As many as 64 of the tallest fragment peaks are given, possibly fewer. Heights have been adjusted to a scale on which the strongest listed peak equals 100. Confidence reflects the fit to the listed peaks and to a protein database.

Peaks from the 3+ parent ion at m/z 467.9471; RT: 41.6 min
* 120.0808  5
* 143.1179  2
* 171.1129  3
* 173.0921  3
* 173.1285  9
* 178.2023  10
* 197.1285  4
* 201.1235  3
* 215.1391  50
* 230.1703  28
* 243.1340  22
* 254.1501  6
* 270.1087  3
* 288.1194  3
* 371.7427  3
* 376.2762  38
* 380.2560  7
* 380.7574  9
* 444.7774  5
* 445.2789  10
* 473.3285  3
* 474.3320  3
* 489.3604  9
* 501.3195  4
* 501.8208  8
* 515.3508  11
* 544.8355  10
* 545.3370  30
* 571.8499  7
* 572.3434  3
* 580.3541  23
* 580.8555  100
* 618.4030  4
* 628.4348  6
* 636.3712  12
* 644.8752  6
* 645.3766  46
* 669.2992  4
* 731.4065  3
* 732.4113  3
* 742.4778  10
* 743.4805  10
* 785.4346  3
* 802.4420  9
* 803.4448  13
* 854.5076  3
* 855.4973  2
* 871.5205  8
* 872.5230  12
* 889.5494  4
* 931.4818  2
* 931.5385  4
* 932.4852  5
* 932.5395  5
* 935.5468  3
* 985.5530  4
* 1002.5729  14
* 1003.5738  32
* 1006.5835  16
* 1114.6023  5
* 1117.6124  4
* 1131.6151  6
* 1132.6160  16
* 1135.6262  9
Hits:
#1 LEASIENLRK(tmt) (confident)
Mods: a TMT 6/10/11-plex tag on K10
Bond coverage: 7 of 9
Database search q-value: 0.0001
Organism: Mus musculus
Measured neutral mass: 1400.819 Da
Interpreted peaks: 215.1391 a2, 376.2762 y1, 230.1703 intact tag, 580.3541 y8²⁺, 243.1340 b2, 515.3508 y2-NH3, 544.8355 y7²⁺, 742.4778 y4-NH3, 871.5205 y5-NH3, 380.2560 y4²⁺, 644.8752 y9²⁺, 628.4348 y3-NH3, 444.7774 y5²⁺, 501.3195 y6²⁺, 270.1087 EAS-H2O internal, 288.1194 EAS internal, 371.7427 y4-NH3²⁺

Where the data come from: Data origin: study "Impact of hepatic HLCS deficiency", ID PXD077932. This one is from Mus musculus. The protease used was trypsin. Acquisition details: instrument Orbitrap Fusion Lumos, fragmentation HCD.